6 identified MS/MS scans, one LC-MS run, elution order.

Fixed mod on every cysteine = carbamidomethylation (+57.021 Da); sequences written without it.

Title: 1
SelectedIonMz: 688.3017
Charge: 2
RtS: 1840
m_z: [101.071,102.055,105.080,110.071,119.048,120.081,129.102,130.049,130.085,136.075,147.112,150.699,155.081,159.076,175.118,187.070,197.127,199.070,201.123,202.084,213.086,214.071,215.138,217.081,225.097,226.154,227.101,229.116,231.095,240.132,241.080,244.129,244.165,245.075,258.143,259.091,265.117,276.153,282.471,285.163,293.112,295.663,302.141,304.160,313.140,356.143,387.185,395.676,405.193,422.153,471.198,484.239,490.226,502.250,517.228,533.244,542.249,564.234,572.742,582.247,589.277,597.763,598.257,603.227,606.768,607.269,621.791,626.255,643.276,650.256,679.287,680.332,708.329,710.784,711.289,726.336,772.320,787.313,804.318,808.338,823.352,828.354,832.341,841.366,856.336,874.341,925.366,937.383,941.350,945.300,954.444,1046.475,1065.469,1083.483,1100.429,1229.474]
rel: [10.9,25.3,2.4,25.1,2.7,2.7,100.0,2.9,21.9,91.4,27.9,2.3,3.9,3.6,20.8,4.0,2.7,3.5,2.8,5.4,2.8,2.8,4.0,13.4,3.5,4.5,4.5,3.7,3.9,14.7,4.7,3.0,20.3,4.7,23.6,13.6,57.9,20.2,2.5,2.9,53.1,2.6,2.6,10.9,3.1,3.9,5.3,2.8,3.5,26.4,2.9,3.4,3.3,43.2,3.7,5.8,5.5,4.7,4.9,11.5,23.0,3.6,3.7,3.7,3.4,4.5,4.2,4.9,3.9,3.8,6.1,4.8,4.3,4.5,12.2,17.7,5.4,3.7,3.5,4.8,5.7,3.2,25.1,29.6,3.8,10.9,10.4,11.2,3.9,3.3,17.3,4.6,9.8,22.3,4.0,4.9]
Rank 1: YEEIDHSPEEK
Reliability: 99%
Other candidates: none in contention
Explained intensity: 71%
Protein match: Elongation factor Tu, mitochondrial (MEDL_8704, A0A8S3QDV1)
Position in protein: 107-117
Neutral mass: 1374.589 Da
Residues the ladder does not order: none
Fragment annotation: imm(E) (102.055), imm(H) (110.071), y1-H2O (129.102), y1-NH3 (130.085), imm(Y) (136.075), y1 (147.112), int(ID-CO) (201.123), int(HS) (225.097), int(PE) (227.101), int(ID) (229.116), int(EE-CO) (231.095), int(EE-H2O) (241.080), y2-H2O (258.143), int(EE) (259.091), a2 (265.117), y2 (276.153), b2 (293.112), int(PEE) (356.143), y3-H2O (387.185), y3 (405.193), b3 (422.153), y4-H2O (484.239), y4 (502.250), b4-H2O (517.228), y9-H2O^2 (533.244), y9^2 (542.249), y5 (589.277), y10-H2O^2 (597.763), y10-NH3^2 (598.257), y10^2 (606.768), y10^2 13C (607.269), b5 (650.256), precursor-H2O^2 (679.287), y6-H2O (708.329), y6 (726.336), b6 (787.313), y7-H2O (823.352), y7 (841.366), b7-H2O (856.336), b7 (874.341), y8 (954.444), y9-H2O (1065.469), y9 (1083.483), b9 (1100.429), b10 (1229.474)

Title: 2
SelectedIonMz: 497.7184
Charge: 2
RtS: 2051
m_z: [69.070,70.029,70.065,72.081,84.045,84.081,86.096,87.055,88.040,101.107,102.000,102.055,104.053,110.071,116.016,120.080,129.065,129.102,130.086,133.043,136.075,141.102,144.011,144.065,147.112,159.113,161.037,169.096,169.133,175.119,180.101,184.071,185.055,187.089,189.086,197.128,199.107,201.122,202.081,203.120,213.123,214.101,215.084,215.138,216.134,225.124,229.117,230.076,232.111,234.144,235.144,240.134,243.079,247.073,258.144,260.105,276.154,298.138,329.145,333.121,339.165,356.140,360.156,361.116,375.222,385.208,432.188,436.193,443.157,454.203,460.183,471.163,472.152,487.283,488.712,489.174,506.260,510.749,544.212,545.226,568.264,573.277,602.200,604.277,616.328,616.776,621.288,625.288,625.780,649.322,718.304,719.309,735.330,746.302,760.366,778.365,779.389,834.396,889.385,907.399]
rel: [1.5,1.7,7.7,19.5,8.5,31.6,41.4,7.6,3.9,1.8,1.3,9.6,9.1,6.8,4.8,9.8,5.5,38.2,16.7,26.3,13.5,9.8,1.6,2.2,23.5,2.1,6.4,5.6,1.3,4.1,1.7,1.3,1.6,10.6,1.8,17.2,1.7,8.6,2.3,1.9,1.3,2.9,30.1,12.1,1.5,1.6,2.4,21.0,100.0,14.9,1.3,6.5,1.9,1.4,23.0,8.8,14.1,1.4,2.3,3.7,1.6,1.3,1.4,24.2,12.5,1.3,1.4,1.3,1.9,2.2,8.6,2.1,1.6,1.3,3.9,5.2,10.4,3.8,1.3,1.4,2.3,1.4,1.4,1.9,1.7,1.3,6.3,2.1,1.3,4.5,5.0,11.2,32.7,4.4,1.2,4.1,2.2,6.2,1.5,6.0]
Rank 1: CVNDMVEK
Reliability: 99%
Other candidates: none in contention
Explained intensity: 62%
Neutral mass: 993.422 Da
Residues the ladder does not order: none
Fragment annotation: imm(V) (72.081), imm(E-H2O) (84.045), imm(K-NH3) (84.081), imm(N) (87.055), imm(D) (88.040), imm(K) (101.107), imm(E) (102.055), imm(M) (104.053), y1-H2O (129.102), y1-NH3 (130.086), a1 (133.043), y1 (147.112), int(VE-CO) (201.122), int(ND-CO) (202.081), int(VE) (229.117), int(ND) (230.076), a2 (232.111), int(DM) (247.073), y2-H2O (258.144), b2 (260.105), y2 (276.154), int(VND) (329.145), b3-H2O (356.140), int(MVE) (360.156), int(NDM) (361.116), y3 (375.222), int(VNDM) (460.183), b4-H2O (471.163), b4-NH3 (472.152), precursor-H2O^2 (488.712), b4 (489.174), y4 (506.260), b5-H2O (602.200), y5 (621.288), y6-NH3 (718.304), y6 (735.330), y7 (834.396)

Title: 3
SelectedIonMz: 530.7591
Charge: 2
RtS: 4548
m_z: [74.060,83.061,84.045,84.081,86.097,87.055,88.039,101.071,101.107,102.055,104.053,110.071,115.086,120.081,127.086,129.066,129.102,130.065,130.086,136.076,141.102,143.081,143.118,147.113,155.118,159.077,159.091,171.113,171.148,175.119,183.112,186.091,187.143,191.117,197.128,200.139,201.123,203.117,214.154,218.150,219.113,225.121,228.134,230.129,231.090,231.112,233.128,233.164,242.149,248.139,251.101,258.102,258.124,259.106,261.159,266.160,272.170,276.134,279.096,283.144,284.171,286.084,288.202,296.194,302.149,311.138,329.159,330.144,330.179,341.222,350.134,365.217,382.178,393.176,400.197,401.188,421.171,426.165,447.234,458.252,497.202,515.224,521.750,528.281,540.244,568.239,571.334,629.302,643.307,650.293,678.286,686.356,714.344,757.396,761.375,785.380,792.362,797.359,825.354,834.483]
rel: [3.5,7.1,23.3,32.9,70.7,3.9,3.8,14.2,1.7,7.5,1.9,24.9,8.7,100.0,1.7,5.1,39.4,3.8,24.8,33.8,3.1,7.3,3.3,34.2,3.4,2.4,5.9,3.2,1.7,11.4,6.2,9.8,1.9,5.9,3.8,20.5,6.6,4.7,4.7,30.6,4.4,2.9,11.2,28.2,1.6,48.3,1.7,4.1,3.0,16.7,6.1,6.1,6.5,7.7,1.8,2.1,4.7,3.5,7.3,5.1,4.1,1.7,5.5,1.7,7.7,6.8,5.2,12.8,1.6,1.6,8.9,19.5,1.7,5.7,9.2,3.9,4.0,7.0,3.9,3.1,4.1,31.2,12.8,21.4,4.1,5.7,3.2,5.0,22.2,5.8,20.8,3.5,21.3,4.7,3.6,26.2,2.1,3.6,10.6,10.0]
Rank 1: QFAADYFAK
Reliability: 99%
Other candidates: none in contention
Explained intensity: 63%
Neutral mass: 1059.504 Da
Residues the ladder does not order: Q1-F2
Fragment annotation: imm(Q-NH3) (84.045), imm(K-NH3) (84.081), imm(D) (88.039), a1 (101.071), imm(K) (101.107), int(AA-CO) (115.086), imm(F) (120.081), y1-H2O (129.102), y1-NH3 (130.086), imm(Y) (136.076), int(AA) (143.081), y1 (147.113), int(FA-CO) (191.117), y2-H2O (200.139), y2-NH3 (201.123), y2 (218.150), int(FA) (219.113), a2 (248.139), int(DY-CO) (251.101), b2-H2O (258.124), b2-NH3 (259.106), b2 (276.134), int(DY) (279.096), int(YF-CO) (283.144), int(YF) (311.138), b3-H2O (329.159), b3-NH3 (330.144), int(ADY) (350.134), y3 (365.217), int(YFA) (382.178), b4-H2O (400.197), int(AADY) (421.171), int(DYF) (426.165), int(ADYF) (497.202), b5-H2O (515.224), precursor-H2O^2 (521.750), y4 (528.281), y5 (643.307), b6-H2O (678.286), y6 (714.344), y7 (785.380), b7-H2O (825.354)

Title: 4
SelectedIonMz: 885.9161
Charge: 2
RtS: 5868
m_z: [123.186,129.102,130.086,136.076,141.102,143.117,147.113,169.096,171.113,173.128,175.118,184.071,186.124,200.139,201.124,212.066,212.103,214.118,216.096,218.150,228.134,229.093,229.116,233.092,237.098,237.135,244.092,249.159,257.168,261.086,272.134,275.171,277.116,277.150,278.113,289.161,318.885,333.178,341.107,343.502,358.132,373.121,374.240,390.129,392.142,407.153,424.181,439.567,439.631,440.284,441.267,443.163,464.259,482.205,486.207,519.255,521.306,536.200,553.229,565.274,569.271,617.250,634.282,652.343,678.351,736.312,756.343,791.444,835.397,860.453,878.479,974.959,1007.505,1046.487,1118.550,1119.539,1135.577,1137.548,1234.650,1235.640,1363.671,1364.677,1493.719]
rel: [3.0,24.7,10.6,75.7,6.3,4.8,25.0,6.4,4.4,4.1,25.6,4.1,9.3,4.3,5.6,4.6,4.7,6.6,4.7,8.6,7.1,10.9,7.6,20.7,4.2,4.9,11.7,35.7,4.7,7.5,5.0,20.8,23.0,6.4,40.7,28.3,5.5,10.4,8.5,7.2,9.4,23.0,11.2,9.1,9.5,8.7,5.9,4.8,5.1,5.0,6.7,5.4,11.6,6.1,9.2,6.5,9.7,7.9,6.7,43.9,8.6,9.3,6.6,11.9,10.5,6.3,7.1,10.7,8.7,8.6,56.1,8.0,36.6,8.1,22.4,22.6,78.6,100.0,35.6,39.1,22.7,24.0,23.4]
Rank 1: YINNEPCDLMFVGAK
Reliability: 98%
Other candidates: none in contention
Explained intensity: 32%
Protein match: GRIN (MEDL_47377, A0A8S3TM85)
Position in protein: 304-318
Neutral mass: 1769.818 Da
Residues the ladder does not order: Y1-I2, N3-E5, P6-L9
Fragment annotation: y1-H2O (129.102), y1-NH3 (130.086), imm(Y) (136.076), y1 (147.113), y2-H2O (200.139), y2-NH3 (201.124), y2 (218.150), int(VGA) (228.134), a2 (249.159), y3 (275.171), b2 (277.150), int(NNE) (358.132), y4 (374.240), y5 (521.306), y10^2 (569.271), b5-NH3 (617.250), b5 (634.282), y6 (652.343), y10-H2O (1119.539), y10 (1137.548)
Looks chimeric with: YNEEVQESLIFENR/2 at m/z 885.42, with y1 (175.118), b2 (278.113), y2 (289.161), b3 (407.153), b4 (536.200), y4 (565.274), y5 (678.351), y6 (791.444), y9 (1135.577)

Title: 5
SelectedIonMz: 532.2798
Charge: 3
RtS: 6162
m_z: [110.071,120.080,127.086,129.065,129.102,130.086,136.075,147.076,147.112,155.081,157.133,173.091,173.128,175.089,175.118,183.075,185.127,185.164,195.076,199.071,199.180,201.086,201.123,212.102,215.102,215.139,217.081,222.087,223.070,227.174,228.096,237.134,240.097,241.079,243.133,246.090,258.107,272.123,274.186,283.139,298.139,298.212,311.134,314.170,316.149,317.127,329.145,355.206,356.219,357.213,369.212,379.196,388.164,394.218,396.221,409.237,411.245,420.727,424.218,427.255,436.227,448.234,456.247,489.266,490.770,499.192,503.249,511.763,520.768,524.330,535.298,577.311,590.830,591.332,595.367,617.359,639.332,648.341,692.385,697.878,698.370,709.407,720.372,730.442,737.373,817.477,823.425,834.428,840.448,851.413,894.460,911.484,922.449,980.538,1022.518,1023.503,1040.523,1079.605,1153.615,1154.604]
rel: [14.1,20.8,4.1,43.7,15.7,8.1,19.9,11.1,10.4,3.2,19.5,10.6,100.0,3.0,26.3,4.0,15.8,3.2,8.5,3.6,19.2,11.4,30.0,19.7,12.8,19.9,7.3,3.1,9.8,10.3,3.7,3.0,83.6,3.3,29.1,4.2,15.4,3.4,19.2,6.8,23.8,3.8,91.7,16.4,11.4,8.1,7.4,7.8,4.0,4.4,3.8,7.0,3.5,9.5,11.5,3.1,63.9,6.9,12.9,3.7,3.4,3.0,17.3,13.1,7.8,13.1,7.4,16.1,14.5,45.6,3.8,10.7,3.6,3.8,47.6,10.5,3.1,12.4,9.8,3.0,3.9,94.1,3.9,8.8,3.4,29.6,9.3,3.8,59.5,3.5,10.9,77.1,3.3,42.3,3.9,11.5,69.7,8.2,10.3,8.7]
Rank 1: EQALIEAMNAIHVR
Reliability: 90%
Other candidates: none in contention
Explained intensity: 64%
Protein match: RDX (MEDL_36806, A0A8S3T3C9)
Position in protein: 453-466
Neutral mass: 1593.818 Da
Residues the ladder does not order: none
Fragment annotation: imm(H) (110.071), int(AL-CO) (157.133), int(EA-CO) (173.091), y1 (175.118), int(EA-H2O) (183.075), int(AL) (185.127), int(LI-CO) (199.180), int(EA) (201.086), int(IE-CO) (215.139), int(LI) (227.174), int(HV) (237.134), b2-H2O (240.097), b2-NH3 (241.079), int(IE) (243.133), int(MN) (246.090), b2 (258.107), y2 (274.186), int(ALI) (298.212), b3-H2O (311.134), int(IEA) (314.170), int(AMN) (317.127), b3 (329.145), y6^2 (355.206), int(LIE) (356.219), int(AMNA) (388.164), y3-NH3 (394.218), y3 (411.245), y7^2 (420.727), b4-H2O (424.218), int(ALIE) (427.255), int(NAIH) (436.227), y8^2 (456.247), y13^3 (489.266), y9-H2O^2 (511.763), y9^2 (520.768), y4 (524.330), y10^2 (577.311), y5 (595.367), y6-NH3 (692.385), y6 (709.407), b7-H2O (737.373), y7-NH3 (823.425), y7 (840.448), y8-NH3 (894.460), y8 (911.484), y9-H2O (1022.518), y9-NH3 (1023.503), y9 (1040.523), y10 (1153.615)

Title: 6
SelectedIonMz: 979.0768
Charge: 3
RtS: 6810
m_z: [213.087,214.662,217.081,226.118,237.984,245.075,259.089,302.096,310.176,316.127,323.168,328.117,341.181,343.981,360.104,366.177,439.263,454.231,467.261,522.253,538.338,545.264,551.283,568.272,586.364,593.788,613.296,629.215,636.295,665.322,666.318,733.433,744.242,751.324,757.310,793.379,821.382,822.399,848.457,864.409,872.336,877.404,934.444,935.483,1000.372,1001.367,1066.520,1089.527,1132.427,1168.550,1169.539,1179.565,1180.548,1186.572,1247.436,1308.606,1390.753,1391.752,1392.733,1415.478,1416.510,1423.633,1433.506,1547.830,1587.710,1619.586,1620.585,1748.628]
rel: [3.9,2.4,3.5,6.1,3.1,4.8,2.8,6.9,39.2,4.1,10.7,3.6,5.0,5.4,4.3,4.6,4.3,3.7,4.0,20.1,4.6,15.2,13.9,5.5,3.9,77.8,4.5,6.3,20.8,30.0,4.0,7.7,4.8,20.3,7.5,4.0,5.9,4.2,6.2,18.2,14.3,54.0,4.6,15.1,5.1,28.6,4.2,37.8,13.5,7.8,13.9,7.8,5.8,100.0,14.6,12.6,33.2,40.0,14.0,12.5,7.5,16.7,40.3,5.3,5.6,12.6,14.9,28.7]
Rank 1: KPDDWDDEMDGEWEPPQIDNPDYK at M+1
Reliability: 90%
Other candidates: none in contention
Explained intensity: 69%
Neutral mass: 2934.209 Da (M+1 peak)
Residues the ladder does not order: K1-D3, D4-D6, G11-E12, P16-Q17, P21-D22, Y23-K24
Fragment annotation: int(PD) (213.087), int(DE-CO) (217.081), int(PQ) (226.118), int(DE) (245.075), int(DGE) (302.096), y2 (310.176), int(EW) (316.127), b3-H2O (323.168), b3 (341.181), int(DDE) (360.104), int(PQID) (454.231), y4 (522.253), y9^2 (545.264), int(PPQID) (551.283), int(PQIDN) (568.272), y10^2 (593.788), int(PDDWD) (629.215), y5 (636.295), int(PPQIDN) (665.322), int(PDDWDD) (744.242), y6 (751.324), b6 (757.310), y7 (864.409), b7 (872.336), b8 (1001.367), y9 (1089.527), b9 (1132.427), y10-H2O (1168.550), y10-NH3 (1169.539), y10 (1186.572), b10 (1247.436), b12-H2O (1415.478), b12 (1433.506), b13 (1619.586), b13 13C (1620.585), b14 (1748.628)

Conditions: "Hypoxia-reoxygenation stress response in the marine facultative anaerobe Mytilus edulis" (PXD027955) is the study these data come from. Organism(s): Mytilus edulis. Conditions of this sample: material: digestive gland mitochondria; extract: phosphoprotein enrichment; treatment: hypoxia-reoxygenation (10 min anoxia, 15 min reoxygenation). Digest: trypsin. Acquired on Q Exactive.